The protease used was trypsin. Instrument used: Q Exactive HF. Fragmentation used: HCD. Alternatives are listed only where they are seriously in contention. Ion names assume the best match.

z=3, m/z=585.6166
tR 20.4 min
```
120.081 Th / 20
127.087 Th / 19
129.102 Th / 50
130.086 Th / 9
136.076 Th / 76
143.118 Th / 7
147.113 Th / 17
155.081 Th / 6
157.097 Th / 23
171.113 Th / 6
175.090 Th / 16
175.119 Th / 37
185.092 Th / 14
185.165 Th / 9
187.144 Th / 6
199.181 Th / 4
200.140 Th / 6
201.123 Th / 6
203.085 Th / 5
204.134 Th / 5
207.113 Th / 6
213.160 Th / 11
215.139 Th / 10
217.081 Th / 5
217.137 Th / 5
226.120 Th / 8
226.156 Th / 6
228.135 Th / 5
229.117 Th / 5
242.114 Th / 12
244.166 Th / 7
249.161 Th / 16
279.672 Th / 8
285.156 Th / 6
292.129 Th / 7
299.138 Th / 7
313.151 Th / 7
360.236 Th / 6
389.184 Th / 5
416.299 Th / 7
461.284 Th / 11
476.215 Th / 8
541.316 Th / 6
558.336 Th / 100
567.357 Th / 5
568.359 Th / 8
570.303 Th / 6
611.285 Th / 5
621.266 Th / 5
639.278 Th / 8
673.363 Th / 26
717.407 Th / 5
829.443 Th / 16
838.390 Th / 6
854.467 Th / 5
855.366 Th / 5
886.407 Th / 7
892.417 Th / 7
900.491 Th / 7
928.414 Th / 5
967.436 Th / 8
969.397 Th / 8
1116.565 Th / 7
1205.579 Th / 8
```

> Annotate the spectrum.
175.119 y1 +R, 360.236 y3 +GK, 461.284 y4 +T, 558.336 y5 +P, 279.672 y5++, 673.363 y6 +D, 900.491 y8 +NI, 1116.565 y10 +SE, 185.092 b2 +SP, 242.114 b3 +G, 313.151 b4 +A, 476.215 b5 +Y, 639.278 b6 +Y, 969.397 b9 +SEN, 621.266 b6-H2O, 157.097 a2, 285.156 a4, 611.285 a6, 127.087 internal-PG-CO, 155.081 internal-PG, 200.140 internal-NI-CO, 201.123 internal-ID-CO, 217.081 internal-SE, 226.120 internal-PGA, 228.135 internal-NI, 229.117 internal-ID, 292.129 internal-GAY, 389.184 internal-PGAY, 136.076 Y immonium

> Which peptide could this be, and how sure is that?
SPGAYYSENIDPTGKR [0.99]

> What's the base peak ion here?
The peak at m/z 558.336 is assigned to y5, which represents the last 5 residues (PTGKR), charge 1+.

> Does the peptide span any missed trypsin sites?
The count is 1, after K15.

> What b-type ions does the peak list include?
b2, b3, b4, b5, b6 and b9.